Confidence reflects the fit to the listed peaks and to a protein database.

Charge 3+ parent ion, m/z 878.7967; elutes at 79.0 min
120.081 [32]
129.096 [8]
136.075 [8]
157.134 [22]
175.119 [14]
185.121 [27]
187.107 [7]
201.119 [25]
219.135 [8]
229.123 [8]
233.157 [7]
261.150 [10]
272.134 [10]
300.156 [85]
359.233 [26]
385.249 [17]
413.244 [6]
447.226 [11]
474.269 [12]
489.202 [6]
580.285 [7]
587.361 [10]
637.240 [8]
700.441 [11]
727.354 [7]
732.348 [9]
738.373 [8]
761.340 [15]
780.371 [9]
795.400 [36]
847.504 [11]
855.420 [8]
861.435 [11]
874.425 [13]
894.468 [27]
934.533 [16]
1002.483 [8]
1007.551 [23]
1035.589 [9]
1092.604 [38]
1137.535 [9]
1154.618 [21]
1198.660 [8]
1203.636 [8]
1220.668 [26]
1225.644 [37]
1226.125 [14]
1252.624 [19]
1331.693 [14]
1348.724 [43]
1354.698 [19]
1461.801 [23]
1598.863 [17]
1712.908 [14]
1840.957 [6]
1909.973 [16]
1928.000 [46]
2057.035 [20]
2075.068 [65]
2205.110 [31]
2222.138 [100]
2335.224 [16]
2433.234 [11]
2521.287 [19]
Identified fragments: 175.119 y1 +R, 474.269 y4 +DAL, 700.441 y6 +LL, 847.504 y7 +F, 934.533 y8 +S, 1035.589 y9 +T, 1092.604 y10 +G, 1220.668 y11 +Q, 1348.724 y12 +Q, 1461.801 y13 +I, 1598.863 y14 +H, 1712.908 y15 +N, 1840.957 y16 +Q, 1928.000 y17 +S, 2075.068 y18 +F, 2222.138 y19 +F, 2335.224 y20 +I, 1225.644 y21++ +D, 2521.287 y22 +A, 300.156 b3 +IAD, 413.244 b4 +I, 229.123 y4-NH3++, 1203.636 y11-NH3, 1331.693 y12-NH3, 1909.973 y17-H2O, 2057.035 y18-H2O, 2205.110 y19-NH3, 2433.234 y21-NH3, 1252.624 y22-NH3++, 157.134 a2, 447.226 int ADIF, 120.081 F immonium
Sequences that fit:
1. IADIFFSQNHIQQGTSFLLDALR | 0.99
Mods: none; Theoretical neutral mass: 2633.3602 Da; Neutral mass: 2633.368 Da; Residues the ladder does not order: D20-L22
Another precursor seems to contribute: TSTIEAFLVGSEALYR [z=2] - 795.400 y7, 894.468 y8, 1007.551 y9, 1154.618 y10, 1354.698 y12

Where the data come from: Cleavage enzyme: trypsin.